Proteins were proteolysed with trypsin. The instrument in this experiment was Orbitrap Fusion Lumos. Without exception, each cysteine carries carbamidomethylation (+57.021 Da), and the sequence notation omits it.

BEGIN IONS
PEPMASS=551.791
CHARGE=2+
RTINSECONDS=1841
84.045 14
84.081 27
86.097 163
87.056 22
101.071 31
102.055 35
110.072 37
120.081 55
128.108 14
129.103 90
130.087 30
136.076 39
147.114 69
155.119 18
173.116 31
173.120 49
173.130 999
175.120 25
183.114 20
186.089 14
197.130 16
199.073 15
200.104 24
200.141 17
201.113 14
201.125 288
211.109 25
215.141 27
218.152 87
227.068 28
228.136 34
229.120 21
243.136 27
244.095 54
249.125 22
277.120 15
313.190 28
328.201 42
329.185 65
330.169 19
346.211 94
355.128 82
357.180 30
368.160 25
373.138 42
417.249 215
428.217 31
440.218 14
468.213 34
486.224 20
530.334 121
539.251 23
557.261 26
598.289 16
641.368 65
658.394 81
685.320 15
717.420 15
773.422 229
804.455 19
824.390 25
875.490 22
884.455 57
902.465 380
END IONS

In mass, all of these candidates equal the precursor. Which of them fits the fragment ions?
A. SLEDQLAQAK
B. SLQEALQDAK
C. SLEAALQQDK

A fits best.

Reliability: firm
Interpreted peaks:
m/z 147.11: y1
m/z 218.15: y2
m/z 346.21: y3
m/z 417.25: y4
m/z 530.33: y5
m/z 658.39: y6
m/z 773.42: y7
m/z 902.47: y8
m/z 201.13: b2
m/z 330.17: b3
m/z 129.10: y1-H2O
m/z 130.09: y1-NH3
m/z 200.14: y2-H2O
m/z 328.20: y3-H2O
m/z 329.19: y3-NH3
m/z 641.37: y6-NH3
m/z 884.46: y8-H2O
m/z 183.11: b2-H2O
m/z 173.13: a2
m/z 200.10: internal AQ
m/z 215.14: internal LE-CO
m/z 243.14: internal LE
m/z 244.10: internal DQ
m/z 313.19: internal QLA
m/z 355.13: internal EDQ-H2O
m/z 357.18: internal DQL
m/z 373.14: internal EDQ
m/z 428.22: internal DQLA
m/z 486.22: internal LEDQ
m/z 84.05: imm. E-H2O
m/z 84.08: imm. K-NH3
m/z 86.10: imm. L/I
m/z 101.07: imm. Q
m/z 102.06: imm. E